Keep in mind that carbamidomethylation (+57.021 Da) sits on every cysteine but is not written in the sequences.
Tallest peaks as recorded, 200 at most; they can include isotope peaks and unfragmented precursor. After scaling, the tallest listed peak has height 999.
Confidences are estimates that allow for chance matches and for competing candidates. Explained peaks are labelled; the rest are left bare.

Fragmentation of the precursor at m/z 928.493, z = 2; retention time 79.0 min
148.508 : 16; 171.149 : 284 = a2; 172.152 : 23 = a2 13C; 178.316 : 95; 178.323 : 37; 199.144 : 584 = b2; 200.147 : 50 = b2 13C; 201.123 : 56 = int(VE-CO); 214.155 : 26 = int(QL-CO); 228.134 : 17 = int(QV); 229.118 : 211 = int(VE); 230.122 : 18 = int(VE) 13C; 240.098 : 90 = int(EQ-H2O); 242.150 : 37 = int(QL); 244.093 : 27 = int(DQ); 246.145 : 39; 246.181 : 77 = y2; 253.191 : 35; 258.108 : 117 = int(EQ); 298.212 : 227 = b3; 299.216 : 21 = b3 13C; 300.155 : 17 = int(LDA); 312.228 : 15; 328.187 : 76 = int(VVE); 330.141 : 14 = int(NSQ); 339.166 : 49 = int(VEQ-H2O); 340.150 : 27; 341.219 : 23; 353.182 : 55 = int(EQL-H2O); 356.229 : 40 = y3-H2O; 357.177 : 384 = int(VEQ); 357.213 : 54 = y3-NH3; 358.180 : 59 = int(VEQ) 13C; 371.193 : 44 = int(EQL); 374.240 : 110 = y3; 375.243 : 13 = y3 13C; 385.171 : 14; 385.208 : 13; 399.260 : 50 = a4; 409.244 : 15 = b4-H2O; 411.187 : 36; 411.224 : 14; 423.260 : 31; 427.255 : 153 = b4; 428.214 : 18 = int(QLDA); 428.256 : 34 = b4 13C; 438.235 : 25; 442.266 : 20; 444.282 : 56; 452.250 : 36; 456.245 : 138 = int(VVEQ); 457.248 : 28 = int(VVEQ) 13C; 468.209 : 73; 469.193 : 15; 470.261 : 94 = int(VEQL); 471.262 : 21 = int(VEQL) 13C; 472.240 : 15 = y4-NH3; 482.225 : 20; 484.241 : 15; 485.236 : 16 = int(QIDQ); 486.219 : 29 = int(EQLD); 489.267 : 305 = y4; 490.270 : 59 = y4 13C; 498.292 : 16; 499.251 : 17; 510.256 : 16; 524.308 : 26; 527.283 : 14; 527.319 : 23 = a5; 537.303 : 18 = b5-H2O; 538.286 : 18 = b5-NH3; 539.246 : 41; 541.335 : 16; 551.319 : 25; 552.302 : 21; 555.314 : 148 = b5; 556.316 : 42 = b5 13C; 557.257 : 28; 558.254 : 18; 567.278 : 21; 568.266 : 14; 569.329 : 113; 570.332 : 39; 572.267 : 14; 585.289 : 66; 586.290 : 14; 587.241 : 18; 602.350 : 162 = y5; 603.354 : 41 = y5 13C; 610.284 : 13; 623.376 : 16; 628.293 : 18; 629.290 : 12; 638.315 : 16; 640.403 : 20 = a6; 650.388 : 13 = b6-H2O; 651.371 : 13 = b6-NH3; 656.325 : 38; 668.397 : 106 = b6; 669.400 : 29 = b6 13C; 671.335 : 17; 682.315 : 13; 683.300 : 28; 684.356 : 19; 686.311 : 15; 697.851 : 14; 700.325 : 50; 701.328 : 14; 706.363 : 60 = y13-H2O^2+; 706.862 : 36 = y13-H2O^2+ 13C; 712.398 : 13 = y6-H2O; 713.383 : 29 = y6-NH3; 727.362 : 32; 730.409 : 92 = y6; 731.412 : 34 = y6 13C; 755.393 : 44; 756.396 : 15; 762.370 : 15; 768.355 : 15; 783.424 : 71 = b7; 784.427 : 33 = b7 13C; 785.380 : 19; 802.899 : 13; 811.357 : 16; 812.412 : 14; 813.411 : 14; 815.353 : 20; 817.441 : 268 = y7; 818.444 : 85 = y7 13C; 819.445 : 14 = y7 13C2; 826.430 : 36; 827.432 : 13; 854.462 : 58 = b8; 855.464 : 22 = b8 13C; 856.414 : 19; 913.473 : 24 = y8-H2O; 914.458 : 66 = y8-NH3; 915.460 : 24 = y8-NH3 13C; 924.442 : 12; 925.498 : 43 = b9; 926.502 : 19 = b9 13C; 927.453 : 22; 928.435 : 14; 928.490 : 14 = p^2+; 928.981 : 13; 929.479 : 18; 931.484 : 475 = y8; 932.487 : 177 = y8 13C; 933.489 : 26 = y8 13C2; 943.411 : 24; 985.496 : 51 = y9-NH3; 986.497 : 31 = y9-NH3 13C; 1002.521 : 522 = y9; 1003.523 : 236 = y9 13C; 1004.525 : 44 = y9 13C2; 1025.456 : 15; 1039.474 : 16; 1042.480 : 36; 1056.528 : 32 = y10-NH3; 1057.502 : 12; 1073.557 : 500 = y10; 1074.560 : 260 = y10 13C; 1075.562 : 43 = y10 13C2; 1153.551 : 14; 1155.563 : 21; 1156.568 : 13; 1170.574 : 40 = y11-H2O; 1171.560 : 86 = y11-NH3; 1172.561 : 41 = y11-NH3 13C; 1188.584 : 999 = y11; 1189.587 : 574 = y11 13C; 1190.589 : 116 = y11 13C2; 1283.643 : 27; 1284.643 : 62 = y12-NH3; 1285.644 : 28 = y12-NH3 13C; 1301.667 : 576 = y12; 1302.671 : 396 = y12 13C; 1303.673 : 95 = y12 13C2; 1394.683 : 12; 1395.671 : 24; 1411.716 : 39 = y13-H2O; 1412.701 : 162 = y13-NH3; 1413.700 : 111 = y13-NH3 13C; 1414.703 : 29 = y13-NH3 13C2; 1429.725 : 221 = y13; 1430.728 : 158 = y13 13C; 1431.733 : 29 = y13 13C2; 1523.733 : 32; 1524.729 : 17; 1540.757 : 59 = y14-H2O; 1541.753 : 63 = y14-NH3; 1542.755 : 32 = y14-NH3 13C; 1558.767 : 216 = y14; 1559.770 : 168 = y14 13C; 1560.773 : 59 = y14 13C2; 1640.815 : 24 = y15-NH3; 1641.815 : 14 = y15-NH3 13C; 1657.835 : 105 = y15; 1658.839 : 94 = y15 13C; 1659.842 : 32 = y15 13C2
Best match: VVVEQLDAANSQIDQVK - very high
Modifications: none
Molecular formula: C79H134N22O29
Calculated monoisotopic mass: 1854.9687 Da
Matched intensity: 85%
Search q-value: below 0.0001
Stretches of unproven order: V16-K17

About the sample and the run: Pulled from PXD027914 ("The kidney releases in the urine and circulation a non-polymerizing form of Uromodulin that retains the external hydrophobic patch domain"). The protease here was trypsin. The spectra were recorded with HCD fragmentation.